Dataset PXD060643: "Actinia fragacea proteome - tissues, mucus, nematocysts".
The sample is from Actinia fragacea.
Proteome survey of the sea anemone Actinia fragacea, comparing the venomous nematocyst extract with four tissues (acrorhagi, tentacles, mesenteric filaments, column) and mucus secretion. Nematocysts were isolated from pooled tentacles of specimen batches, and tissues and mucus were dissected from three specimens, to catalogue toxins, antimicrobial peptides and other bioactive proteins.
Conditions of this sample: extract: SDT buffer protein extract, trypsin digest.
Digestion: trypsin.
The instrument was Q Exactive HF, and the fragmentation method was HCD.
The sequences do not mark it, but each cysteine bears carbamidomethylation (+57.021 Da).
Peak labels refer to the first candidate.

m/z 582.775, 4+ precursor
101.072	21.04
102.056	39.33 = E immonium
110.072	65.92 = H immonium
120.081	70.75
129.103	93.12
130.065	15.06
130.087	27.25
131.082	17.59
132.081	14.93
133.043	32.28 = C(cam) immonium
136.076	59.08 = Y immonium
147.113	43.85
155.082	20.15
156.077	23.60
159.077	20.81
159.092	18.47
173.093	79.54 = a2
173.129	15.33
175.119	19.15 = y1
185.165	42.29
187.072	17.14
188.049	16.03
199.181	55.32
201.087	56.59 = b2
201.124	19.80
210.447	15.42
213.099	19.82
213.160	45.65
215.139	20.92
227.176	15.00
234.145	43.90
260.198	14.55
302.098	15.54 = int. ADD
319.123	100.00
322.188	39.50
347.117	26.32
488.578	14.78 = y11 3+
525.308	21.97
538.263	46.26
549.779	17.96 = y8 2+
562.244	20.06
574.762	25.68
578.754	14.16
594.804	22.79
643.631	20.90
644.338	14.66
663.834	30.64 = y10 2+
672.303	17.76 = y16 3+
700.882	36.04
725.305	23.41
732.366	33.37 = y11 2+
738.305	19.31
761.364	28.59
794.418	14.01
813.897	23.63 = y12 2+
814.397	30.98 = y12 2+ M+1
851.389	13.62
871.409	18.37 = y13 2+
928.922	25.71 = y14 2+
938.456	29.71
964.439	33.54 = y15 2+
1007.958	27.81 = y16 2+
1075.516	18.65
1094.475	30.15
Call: AELSADDYHLDRPLYYACR
Conf.: 0.99
Mods: only the fixed ones; Elemental formula: C102H150N28O33S; Monoisotopic mass: 2327.0641 Da; Intensity explained: 33%; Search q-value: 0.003; Protein match: Golgi apparatus protein 1-like isoform X1 (LOC116292546, A0A6P8HIS0); Neutral mass: 2327.071 Da; Peptide ends: one end was not made by the enzyme; Residues whose order the peaks leave open: A1-E2, L10-D11, R12-C18